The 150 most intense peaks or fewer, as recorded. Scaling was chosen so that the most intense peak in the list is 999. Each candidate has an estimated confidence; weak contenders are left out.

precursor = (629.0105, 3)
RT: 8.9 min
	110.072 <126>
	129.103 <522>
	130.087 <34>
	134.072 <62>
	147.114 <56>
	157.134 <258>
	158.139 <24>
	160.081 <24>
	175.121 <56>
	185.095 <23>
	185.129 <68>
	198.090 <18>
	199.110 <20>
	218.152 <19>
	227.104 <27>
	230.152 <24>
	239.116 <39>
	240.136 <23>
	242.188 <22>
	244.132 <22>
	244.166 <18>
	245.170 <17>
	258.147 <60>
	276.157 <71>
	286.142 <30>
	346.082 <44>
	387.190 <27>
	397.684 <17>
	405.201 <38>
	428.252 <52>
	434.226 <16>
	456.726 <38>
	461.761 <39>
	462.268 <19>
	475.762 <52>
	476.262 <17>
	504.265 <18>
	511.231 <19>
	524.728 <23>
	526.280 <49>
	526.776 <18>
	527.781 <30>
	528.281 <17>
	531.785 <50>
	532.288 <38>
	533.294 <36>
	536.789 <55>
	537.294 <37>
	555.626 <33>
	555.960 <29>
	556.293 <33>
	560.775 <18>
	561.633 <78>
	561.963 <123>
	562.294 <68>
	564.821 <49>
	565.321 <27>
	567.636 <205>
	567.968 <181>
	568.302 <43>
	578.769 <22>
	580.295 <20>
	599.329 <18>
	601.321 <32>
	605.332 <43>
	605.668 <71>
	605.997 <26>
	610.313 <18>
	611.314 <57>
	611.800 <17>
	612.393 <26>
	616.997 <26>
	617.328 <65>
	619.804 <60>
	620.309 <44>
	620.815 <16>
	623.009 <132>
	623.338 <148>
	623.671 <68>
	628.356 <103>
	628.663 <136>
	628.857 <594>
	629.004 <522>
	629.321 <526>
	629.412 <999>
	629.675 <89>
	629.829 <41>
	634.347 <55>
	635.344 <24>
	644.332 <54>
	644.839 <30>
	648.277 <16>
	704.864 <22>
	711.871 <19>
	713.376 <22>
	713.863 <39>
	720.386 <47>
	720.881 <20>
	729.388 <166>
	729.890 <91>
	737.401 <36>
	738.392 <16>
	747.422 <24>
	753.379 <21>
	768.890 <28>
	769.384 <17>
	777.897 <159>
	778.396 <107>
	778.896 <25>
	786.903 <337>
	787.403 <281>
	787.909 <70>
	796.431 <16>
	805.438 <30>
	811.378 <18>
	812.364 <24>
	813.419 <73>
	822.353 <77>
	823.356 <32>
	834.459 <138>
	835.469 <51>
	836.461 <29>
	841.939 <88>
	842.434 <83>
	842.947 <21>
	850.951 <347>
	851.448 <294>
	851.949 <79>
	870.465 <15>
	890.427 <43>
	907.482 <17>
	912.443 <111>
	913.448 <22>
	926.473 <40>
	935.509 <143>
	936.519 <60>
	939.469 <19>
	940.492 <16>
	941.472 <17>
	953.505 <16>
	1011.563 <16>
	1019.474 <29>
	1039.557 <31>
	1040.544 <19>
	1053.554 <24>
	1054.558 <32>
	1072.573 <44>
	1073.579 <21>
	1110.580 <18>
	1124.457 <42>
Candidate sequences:
1) ALKDGLSQHTSITKEEK: 99%
Elemental formula: C80H137N23O29; Share of listed intensity explained: 50%; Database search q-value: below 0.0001; Source protein: PrkA serine protein kinase C-terminal domain (DEACI_1900, A0A8S0XBH5); Order taken from the database: G5-L6, S7-Q8, T13-K14
Peaks accounted for: imm. H at 110.072; y1-H2O+ at 129.103; y1-NH3+ at 130.087; y1+ at 147.114; a2+ at 157.134; a2+ isotope at 158.139; b2+ at 185.129; internal TK at 230.152; internal HT at 239.116; internal LK at 242.188; internal KD at 244.132; y2-H2O+ at 258.147; y2+ at 276.157; internal DGL at 286.142; y3-H2O+ at 387.190; y3+ at 405.201; b4+ at 428.252; b9++ at 475.762; b9++ isotope at 476.262; b10++ at 526.280; b10++ isotope at 526.776; y9-H2O++ at 527.781; y9-H2O++ isotope at 528.281; y9++ at 536.789; y9++ isotope at 537.294; y15+++ at 567.636; y15+++ isotope at 567.968; y15+++ 2nd isotope at 568.302; y16+++ at 605.332; y16+++ isotope at 605.668; b12-H2O++ at 617.328; parent-H2O+++ at 623.009; parent-H2O+++ isotope at 623.338; parent-H2O+++ 2nd isotope at 623.671; y5+ at 634.347; y11++ at 644.332; y11++ isotope at 644.839; y13-H2O++ at 720.386; y13-H2O++ isotope at 720.881; y13++ at 729.388; y13++ isotope at 729.890; y6+ at 747.422; y14-H2O++ at 777.897; y14-H2O++ isotope at 778.396; y14-H2O++ 2nd isotope at 778.896; y14++ at 786.903; y14++ isotope at 787.403; y14++ 2nd isotope at 787.909; b8-NH3+ at 796.431; b15++ at 805.438; y7+ at 834.459; y7+ isotope at 835.469; y15-H2O++ at 841.939; y15-H2O++ isotope at 842.434; y15++ at 850.951; y15++ isotope at 851.448; y15++ 2nd isotope at 851.949; y16++ at 907.482; y8+ at 935.509; y8+ isotope at 936.519; y9-H2O+ at 1054.558; y9+ at 1072.573; y9+ isotope at 1073.579

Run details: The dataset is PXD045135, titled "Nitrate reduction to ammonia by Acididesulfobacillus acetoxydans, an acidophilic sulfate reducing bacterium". Sampled organism(s): Acididesulfobacillus acetoxydans. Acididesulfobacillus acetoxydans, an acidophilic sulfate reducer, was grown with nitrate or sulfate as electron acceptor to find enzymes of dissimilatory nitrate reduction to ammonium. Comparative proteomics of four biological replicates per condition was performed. Sample conditions: strain: DSM 29876; material: cells; medium: anoxic basal medium with glycerol and yeast extract; time: mid-exponential phase; treatment: nitrate as electron acceptor (20 mM nitrate). Digestion enzyme: trypsin. The mass spectrometer used was Orbitrap Exploris 480, with HCD as the fragmentation method.